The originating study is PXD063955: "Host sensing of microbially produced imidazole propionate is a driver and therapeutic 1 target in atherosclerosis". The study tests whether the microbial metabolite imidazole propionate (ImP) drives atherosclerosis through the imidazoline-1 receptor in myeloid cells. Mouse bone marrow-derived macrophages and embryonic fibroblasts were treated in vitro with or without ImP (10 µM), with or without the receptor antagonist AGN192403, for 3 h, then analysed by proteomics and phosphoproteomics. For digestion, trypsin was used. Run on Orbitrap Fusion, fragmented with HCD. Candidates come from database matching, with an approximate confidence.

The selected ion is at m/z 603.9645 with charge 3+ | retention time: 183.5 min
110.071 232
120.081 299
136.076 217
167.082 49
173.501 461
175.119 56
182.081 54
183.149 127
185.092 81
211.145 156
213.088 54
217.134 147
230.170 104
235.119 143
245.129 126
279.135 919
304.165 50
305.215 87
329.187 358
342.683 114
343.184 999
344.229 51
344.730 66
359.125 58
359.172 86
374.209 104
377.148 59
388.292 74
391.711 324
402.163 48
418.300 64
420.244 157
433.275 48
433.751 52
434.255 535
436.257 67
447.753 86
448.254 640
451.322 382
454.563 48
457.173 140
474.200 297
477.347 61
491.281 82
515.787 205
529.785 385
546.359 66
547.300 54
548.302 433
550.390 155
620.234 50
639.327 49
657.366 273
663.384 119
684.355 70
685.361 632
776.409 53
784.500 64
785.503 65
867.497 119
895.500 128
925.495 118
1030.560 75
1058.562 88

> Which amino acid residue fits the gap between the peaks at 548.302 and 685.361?
gap=137.059; residue=histidine (H); residue mass=137.059

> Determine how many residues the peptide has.
Residue count: 13.

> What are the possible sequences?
{"[TMTpro]-DAGHPLYPFNDPY": "firm"}

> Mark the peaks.
mz,ion
182.081,y1
279.135,y2
420.244,b1
491.281,b2
548.302,b3
685.361,b4
343.184,b4²⁺
391.711,b5²⁺
895.500,b6
448.254,b6²⁺
1058.562,b7
529.785,b7²⁺
657.366,a4
183.149,internal PL-CO
185.092,internal DP-CO
211.145,internal PL
213.088,internal DP
217.134,internal PF-CO
235.119,internal HP
245.129,internal PF
359.172,internal PFN
374.209,internal PLY
377.148,internal FND
474.200,internal PFND
110.071,immonium H
120.081,immonium F
136.076,immonium Y
305.215,whole tag

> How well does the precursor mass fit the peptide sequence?
+1.2 ppm, based on a calculated m/z of 603.9638.

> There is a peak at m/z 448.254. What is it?
mz=448.254; ion=b6²⁺; description=the first 6 residues (DAGHPL), charge 2+